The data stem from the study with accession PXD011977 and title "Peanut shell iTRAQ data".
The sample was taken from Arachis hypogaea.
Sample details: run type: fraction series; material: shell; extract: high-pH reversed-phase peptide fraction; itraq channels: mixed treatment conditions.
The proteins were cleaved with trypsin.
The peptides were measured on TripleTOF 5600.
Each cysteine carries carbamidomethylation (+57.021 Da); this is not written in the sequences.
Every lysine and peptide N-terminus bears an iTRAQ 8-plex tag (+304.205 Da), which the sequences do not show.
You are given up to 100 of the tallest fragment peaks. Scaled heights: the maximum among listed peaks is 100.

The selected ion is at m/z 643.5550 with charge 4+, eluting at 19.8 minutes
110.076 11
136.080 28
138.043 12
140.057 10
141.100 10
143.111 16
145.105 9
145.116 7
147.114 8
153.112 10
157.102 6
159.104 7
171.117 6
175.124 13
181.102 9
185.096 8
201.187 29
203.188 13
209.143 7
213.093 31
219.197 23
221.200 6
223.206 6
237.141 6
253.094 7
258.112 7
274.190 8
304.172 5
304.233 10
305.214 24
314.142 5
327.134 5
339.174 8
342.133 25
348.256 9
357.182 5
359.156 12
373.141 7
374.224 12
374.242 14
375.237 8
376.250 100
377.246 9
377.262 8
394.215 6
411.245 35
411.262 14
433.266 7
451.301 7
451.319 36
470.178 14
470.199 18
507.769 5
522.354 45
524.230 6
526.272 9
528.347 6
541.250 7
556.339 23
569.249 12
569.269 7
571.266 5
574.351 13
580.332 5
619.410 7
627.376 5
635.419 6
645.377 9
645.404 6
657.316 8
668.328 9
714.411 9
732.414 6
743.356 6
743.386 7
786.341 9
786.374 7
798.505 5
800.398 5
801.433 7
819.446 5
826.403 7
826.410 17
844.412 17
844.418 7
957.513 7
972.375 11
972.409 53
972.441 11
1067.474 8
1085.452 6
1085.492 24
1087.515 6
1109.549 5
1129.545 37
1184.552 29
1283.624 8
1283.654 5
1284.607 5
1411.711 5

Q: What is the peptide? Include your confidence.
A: APTASSPDEQVVIGEEMDHVR 99%

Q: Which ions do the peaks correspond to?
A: 274.190 [y_2+], 305.214 [tag ion], 348.256 [a_1+], 376.250 [b_1+], 394.215 [y_3-NH3+], 411.245 [y_3+], 526.272 [y_4+], 556.339 [b_3-H2O+], 574.351 [b_3+], 627.376 [b_4-H2O+], 645.377 [b_4+], 657.316 [y_5+], 668.328 [PDEQVV internal], 714.411 [b_5-H2O+], 732.414 [b_5+], 786.341 [y_6+], 801.433 [b_6-H2O+], 819.446 [b_6+], 972.409 [y_8+], 1067.474 [y_9-H2O+], 1085.492 [y_9+], 1184.552 [y_10+], 1283.654 [y_11+], 1411.711 [y_12+]

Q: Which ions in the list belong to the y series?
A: y2, y3, y4, y5, y6, y8, y9, y10, y11 and y12.

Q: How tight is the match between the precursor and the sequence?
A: m/z (calc) = 643.5720; error = -26.4 ppm.